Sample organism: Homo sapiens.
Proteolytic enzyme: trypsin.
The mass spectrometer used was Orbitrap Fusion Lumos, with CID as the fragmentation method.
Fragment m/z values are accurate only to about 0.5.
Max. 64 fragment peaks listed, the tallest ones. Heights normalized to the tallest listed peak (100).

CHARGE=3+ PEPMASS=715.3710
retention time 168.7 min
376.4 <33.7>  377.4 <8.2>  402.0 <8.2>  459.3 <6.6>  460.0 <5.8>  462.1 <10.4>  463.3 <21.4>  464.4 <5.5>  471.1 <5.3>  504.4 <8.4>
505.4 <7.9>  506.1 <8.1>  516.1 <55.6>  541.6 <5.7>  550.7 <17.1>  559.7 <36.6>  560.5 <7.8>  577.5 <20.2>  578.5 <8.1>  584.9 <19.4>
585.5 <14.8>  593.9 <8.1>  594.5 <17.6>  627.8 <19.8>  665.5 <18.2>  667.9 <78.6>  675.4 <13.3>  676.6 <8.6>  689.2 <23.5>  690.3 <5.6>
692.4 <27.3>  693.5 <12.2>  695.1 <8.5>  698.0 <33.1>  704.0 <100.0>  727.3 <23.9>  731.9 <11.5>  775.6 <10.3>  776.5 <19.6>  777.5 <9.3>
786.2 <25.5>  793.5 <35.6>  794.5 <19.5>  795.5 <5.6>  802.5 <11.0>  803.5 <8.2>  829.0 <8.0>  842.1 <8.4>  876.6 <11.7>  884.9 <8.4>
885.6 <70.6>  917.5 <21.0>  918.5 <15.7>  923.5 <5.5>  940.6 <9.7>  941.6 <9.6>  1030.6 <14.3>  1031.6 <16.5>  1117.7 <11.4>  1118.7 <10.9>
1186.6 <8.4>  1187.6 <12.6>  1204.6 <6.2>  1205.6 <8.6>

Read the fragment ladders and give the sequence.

A neutral mass of 2143.091 Da follows from the precursor at m/z 715.3710 with charge 3+.

Reading the y ions from the C-terminus, with water plus a proton (19.018) as the start:
y1 376.4: +357.4 = K(+229.16)
y2 463.3: +86.9 = S
y3 577.5: +114.2 = N
y4 692.4: +114.9 = D
y5 793.5: +101.1 = T
y6 940.6: +147.1 = F
What is left from the last y ion to MH+: 1203.5 = a stretch of undetermined residues

The b ions, taken from the N-terminus, build up from a proton (1.007):
b? 802.5: +801.5 = a stretch of undetermined residues
b? 917.5: +115.0 = D
b? 1030.6: +113.1 = L/I
b? 1117.7: +87.1 = S
b? 1204.6: +86.9 = S

Sequence with mass gaps: (801.5 Da)DLSSFTDNSK[+229.1629]. Read L as L or I.

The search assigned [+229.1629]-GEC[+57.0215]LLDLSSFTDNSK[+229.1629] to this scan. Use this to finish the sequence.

[+229.1629]-GEC[+57.0215]LL accounts for the 801.5 gap (calc. 801.426).
Peptide mass: 2143.087 Da (calculated).

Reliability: 99%
Peak identities: y1 at 376.4; y1 isotope at 377.4; b6++ at 459.3; y2 at 463.3; y2 isotope at 464.4; y6++ at 471.1; b7++ at 516.1; b8++ at 559.7; y3 at 577.5; y3 isotope at 578.5; b9-H2O++ at 593.9; y4-NH3 at 675.4; y4 at 692.4; y4 isotope at 693.5; y5 at 793.5; y5 isotope at 794.5; b5 at 802.5; b14++ at 884.9; b6 at 917.5; b6 isotope at 918.5; y6-NH3 at 923.5; y6 at 940.6; b7 at 1030.6; b8 at 1117.7; b9-H2O at 1186.6; b9 at 1204.6